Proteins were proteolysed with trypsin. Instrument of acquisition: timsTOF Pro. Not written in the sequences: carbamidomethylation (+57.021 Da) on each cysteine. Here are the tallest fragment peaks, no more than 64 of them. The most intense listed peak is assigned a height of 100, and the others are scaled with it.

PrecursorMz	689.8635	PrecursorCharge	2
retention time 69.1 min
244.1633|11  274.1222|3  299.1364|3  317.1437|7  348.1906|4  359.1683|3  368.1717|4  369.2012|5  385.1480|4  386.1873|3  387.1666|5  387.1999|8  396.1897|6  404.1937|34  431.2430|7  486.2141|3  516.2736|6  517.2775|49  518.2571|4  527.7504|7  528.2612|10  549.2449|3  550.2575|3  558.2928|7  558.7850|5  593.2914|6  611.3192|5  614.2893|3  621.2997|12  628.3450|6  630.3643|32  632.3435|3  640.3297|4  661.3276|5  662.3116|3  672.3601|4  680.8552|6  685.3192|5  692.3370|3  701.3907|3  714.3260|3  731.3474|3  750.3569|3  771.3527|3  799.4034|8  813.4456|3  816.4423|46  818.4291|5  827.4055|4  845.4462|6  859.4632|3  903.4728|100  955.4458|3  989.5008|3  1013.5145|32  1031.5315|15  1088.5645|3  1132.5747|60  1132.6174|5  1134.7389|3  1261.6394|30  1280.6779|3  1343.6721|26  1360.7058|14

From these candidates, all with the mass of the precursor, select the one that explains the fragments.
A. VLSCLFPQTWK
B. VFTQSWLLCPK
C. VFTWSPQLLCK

VFTQSWLLCPK, option B.

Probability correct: 99%
Fragment assignments:
- 903.4728: y(7)
- 1132.5747: y(9)
- 517.2775: y(4)
- 816.4423: y(6)
- 404.1937: y(3)
- 630.3643: y(5)
- 1013.5145: y(8)-H2O
- 1261.6394: y(10)-H2O
- 1031.5315: y(8)
- 244.1633: y(2)
- 387.1999: SWL internal
- 799.4034: y(6)-NH3
- 317.1437: TQS internal
- 516.2736: y(8)^2+
- 680.8552: precursor-H2O^2+
- 387.1666: y(3)-NH3
- 348.1906: b(3)
- 640.3297: y(10)^2+
- 299.1364: TQS-H2O internal
- 731.3474: b(6)-H2O
- 386.1873: y(3)-H2O
- 274.1222: LC internal